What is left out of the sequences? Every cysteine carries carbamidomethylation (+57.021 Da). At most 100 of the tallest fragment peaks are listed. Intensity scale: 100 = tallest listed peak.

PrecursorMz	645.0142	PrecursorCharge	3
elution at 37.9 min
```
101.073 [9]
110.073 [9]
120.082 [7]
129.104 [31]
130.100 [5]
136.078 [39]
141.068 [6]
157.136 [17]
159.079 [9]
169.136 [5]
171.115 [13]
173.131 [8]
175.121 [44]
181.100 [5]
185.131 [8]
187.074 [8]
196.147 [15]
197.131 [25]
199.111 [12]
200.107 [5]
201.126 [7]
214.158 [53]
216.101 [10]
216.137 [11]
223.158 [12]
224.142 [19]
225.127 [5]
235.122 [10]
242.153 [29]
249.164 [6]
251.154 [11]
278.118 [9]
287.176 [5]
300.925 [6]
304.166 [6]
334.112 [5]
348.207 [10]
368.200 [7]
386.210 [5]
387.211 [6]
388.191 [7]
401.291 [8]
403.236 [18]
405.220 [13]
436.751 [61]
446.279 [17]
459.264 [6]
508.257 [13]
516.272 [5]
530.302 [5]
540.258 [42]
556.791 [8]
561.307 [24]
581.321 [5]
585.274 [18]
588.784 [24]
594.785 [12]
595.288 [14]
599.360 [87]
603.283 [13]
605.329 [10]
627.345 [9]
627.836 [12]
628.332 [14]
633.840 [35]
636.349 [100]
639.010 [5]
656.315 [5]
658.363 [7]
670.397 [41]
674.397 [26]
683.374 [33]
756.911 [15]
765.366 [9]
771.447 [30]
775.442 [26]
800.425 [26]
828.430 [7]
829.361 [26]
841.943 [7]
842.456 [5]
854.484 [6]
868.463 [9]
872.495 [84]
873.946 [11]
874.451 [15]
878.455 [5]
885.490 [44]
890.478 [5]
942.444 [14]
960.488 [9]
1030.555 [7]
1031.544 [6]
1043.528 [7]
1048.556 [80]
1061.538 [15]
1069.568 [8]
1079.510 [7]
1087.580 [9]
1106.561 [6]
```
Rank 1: SKAATAQSTGGTPTLDSLAR [99%]
Formula: C79H137N25O31 | Calculated mass: 1931.9912 Da | Precursor error: +15.3 ppm | Intensity explained: 25% | Species: Carnobacterium divergens
Peaks accounted for: imm Q = 101.073, y1 = 175.121, b2-NH3 = 199.111, int TGG = 216.101, b2 = 216.137, b3 = 287.176, int TAQS = 388.191, y8++ = 436.751, y4 = 446.279, b5 = 459.264, b6 = 530.302, y5 = 561.307, int PTLDSL = 627.345, prec-H2O+++ = 639.010, b7 = 658.363, y6 = 674.397, y7 = 775.442, b9-H2O = 828.430, y8-H2O = 854.484, y8 = 872.495, b11 = 960.488, b12-H2O = 1043.528, b12 = 1061.538, y11 = 1087.580

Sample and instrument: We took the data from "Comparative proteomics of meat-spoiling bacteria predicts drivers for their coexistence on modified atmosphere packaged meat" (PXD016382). Experimental condition: material: bacterial cells; medium: meat simulation medium; time: exponential growth phase. Peptides were generated by digestion with trypsin. MS instrument: Q Exactive HF-X | fragmentation: HCD.